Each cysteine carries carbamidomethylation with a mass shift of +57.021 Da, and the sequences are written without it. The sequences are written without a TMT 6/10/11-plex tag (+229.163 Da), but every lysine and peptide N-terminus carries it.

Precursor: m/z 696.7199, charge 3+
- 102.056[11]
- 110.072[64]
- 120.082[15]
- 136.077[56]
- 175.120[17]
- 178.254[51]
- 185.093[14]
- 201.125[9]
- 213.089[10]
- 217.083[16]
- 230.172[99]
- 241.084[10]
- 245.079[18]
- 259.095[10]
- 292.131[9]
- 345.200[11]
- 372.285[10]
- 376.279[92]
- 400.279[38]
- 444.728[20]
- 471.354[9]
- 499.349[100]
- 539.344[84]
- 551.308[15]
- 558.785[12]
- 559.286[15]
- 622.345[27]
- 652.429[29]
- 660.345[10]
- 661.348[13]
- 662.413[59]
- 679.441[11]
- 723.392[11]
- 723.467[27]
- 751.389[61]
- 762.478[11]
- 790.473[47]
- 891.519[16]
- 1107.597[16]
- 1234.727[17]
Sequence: GLVYQTTDEEALYK
Reliability: firm, 99%
Elemental formula: C89[13C]8H152N18[15N]2O30; Intensity explained: 66%; Protein: Tyrosine--tRNA ligase (tyrS, B8G0N6); Precursor neutral mass: 2087.138 Da; Order not shown by the fragments: G1-L2, T7-D8
Fragment annotation: 102.06: imm E | 136.08: imm Y | 217.08: TD internal | 230.17: intact tag | 241.08: EE-H2O internal | 245.08: DE internal | 259.10: EE internal | 292.13: YQ internal | 372.29: a2 | 376.28: y1 | 400.28: b2 | 471.35: a3 | 499.35: b3 | 539.34: y2 | 652.43: y3 | 662.41: b4 | 723.47: y4 | 762.48: a5 | 790.47: b5 | 891.52: b6 | 1107.60: b8

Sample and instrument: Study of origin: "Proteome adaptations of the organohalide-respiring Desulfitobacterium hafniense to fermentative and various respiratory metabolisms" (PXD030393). Taxon: Desulfitobacterium hafniense DCB-2. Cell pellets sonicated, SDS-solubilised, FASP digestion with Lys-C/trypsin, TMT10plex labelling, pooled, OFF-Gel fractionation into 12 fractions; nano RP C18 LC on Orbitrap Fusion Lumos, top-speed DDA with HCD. The sample: strain: DCB-2; material: cells; extract: OFF-Gel peptide fraction; fraction: 01. Protease: trypsin. Mass spectrometer Orbitrap Fusion Lumos, fragmentation HCD.